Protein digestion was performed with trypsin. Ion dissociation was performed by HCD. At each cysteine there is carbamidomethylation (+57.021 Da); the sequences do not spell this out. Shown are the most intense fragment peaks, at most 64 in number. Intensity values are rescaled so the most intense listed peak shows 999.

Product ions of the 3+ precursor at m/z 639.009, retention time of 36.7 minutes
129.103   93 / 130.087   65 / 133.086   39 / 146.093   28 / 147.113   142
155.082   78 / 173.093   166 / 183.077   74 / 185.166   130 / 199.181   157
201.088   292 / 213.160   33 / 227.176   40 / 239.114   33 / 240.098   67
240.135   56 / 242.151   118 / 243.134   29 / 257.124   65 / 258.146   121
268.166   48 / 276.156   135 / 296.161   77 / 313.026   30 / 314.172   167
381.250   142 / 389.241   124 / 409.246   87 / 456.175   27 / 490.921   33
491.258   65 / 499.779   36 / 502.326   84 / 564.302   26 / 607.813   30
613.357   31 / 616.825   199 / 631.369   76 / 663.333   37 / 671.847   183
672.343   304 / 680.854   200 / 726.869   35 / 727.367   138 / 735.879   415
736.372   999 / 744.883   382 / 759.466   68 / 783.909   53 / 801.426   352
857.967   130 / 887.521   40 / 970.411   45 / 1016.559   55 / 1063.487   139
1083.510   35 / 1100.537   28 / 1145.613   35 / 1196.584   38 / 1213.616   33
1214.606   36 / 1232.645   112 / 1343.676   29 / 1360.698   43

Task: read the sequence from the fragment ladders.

The 3+ precursor at m/z 639.009 corresponds to a neutral mass of 1914.005 Da.

In the y series, reading runs from the C-terminus and begins at water plus a proton (19.018):
y1 147.113: +128.095 = K
y2 276.156: +129.043 = E
y3 389.241: +113.085 = L/I
y4 502.326: +113.085 = L/I
y5 631.369: +129.043 = E
y6 759.466: +128.097 = K
y7 887.521: +128.055 = Q
y8 1016.559: +129.038 = E
y9 1145.613: +129.054 = maybe E
y10 1232.645: +87.032 = S
y11 1360.698: +128.053 = Q
Final y -> MH+: 554.31 = a gap, left open

b-ion series, N-terminus onward, starting at 1.007 (a proton):
b2 201.088: +200.081 = a gap consistent with A + E
b3 314.172: +113.084 = L/I

Across the two ladders, b 314.172 to the complement of y 1360.698: 241.15 = a gap consistent with L/I + Q

What the steps support is (200.081 Da)L(241.15 Da)QS(129.054 Da)EQKELLEK; they leave the rest open. Read L as L or I.

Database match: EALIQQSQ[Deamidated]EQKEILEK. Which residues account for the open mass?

EA accounts for the 200.081 gap (calc. 200.080).
IQ accounts for the 241.15 gap (calc. 241.143).
Q[Deamidated] accounts for the 129.054 gap (calc. 129.043).
The peptide's calculated mass is 1913.995 Da.

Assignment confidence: near certain, 99%
What each peak is: {"736.372": "y12-NH3(2+)", "735.879": "y12-H2O(2+)", "744.883": "y12(2+)", "801.426": "y13(2+)", "672.343": "y11-NH3(2+)", "201.088": "b2", "680.854": "y11(2+)", "616.825": "y10(2+)", "671.847": "y11-H2O(2+)", "314.172": "b3", "173.093": "a2", "199.181": "int LI-CO", "147.113": "y1", "276.156": "y2", "857.967": "y14(2+)", "389.241": "y3", "258.146": "y2-H2O", "242.151": "int IQ", "1232.645": "y10", "129.103": "y1-H2O", "409.246": "b4-H2O", "502.326": "y4", "296.161": "b3-H2O", "631.369": "y5", "183.077": "b2-H2O", "759.466": "y6", "130.087": "y1-NH3", "257.124": "int QQ", "1016.559": "y8", "1360.698": "y11", "227.176": "int LI", "887.521": "y7", "499.779": "y8-H2O(2+)", "1145.613": "y9", "613.357": "y5-H2O", "607.813": "y10-H2O(2+)", "1343.676": "y11-NH3", "243.134": "int EI", "564.302": "y9-H2O(2+)"}